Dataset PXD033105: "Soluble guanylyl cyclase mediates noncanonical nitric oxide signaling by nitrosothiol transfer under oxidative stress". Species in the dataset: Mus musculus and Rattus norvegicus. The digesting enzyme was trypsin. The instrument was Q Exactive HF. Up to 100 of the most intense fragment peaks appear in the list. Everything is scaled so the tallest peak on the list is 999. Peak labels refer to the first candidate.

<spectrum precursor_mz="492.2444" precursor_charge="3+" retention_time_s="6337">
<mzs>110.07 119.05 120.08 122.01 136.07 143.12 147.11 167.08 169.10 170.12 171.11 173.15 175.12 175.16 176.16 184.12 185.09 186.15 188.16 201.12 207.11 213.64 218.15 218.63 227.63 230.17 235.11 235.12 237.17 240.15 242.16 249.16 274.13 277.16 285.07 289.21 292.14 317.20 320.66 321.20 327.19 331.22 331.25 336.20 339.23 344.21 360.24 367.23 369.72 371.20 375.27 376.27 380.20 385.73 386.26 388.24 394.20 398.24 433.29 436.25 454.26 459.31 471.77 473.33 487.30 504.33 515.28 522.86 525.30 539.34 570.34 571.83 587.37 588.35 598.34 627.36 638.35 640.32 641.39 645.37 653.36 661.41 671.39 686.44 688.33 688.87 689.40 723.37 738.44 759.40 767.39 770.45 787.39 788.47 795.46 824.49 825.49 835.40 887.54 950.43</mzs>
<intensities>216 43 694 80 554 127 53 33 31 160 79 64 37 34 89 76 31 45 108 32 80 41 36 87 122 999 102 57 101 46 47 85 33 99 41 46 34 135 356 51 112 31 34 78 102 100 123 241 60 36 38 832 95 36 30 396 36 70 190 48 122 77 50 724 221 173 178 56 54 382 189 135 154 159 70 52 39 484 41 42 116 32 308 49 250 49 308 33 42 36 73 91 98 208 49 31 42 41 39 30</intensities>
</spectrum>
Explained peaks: 376.27 is y1 +K(+229.16) | 539.34 is y2 +Y | 688.33 is y3 +C(+45.99) | 835.40 is y4 +F | 950.43 is y5 +D | 367.23 is b1 +(+229.16)-H | 184.12 is b1 2+ | 454.26 is b2 +S | 227.63 is b2 2+ | 525.30 is b3 +A | 640.32 is b4 +D | 320.66 is b4 2+ | 787.39 is b5 +F | 394.20 is b5 2+ | 436.25 is b2-H2O | 218.63 is b2-H2O 2+ | 339.23 is a1 | 759.40 is a5 | 110.07 is imm H | 120.08 is imm F | 136.07 is imm Y | 230.17 is tag ion
Candidates: {"(+229.16)-HSADFC(+45.99)YK(+229.16)": "99%"}
Calculated mass: 1473.7150 Da; Precursor mass error: -2.5 ppm; Share of listed intensity explained: 44%; Bond coverage: 7 of 7; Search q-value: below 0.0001; Order taken from the database: none
Likely co-fragmented peptide: (+229.16)-SAVTTVVNPK(+229.16) (3+, m/z 491.97): 388.24 is b2 | 473.33 is y2 | 487.30 is b3 | 587.37 is y3 | 588.35 is b4 | 686.44 is y4 | 689.40 is b5 | 788.47 is b6 | 887.54 is b7